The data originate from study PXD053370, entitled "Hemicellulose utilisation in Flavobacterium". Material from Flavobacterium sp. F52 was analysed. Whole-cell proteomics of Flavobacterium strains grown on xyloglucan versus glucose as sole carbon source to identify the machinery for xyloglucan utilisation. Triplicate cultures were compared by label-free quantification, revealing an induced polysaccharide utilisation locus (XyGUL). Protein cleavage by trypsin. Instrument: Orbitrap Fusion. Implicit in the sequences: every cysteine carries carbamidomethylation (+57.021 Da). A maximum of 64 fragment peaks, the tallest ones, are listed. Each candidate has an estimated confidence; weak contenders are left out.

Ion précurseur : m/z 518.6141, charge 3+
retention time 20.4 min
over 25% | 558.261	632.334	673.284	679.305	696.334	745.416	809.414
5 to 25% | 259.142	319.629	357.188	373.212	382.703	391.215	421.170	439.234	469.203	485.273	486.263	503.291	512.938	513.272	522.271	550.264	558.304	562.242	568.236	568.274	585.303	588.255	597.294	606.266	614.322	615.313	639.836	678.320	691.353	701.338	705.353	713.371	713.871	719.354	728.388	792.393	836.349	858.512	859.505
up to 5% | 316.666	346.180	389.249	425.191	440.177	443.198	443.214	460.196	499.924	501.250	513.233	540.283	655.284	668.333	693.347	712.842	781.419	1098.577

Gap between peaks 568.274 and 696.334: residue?
Subtraction gives 128.060, which matches the residue mass of glutamine (Q) (128.059).

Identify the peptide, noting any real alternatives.
KFYEQILENNKK (prob. 0.85); else KFYEQLLENNKK (prob. 0.15)
Mass alone cannot separate the I and L versions.

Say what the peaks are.
259.142: b_2-NH3+; 316.666: y_5++; 357.188: internal-NNK; 373.212: y_6++; 389.249: y_3+; 421.170: internal-YEQ; 439.234: b_3+; 440.177: internal-FYE; 485.273: y_8-NH3++; 486.263: y_4-NH3+; 503.291: y_4+; 512.938: precursor-NH3+++; 513.272: precursor-NH3+++ isotope; 540.283: a_4+; 550.264: b_4-H2O+; 558.304: y_9++; 568.236: internal-FYEQ; 568.274: b_4+; 614.322: y_5-H2O+; 615.313: y_5-NH3+; 632.334: y_5+; 639.836: y_10++; 668.333: a_5+; 678.320: b_5-H2O+; 679.305: b_5-NH3+; 696.334: b_5+; 713.371: y_11++; 713.871: y_11++ isotope; 728.388: y_6-NH3+; 745.416: y_6+; 781.419: a_6+; 792.393: b_6-NH3+; 809.414: b_6+; 1098.577: y_9-NH3+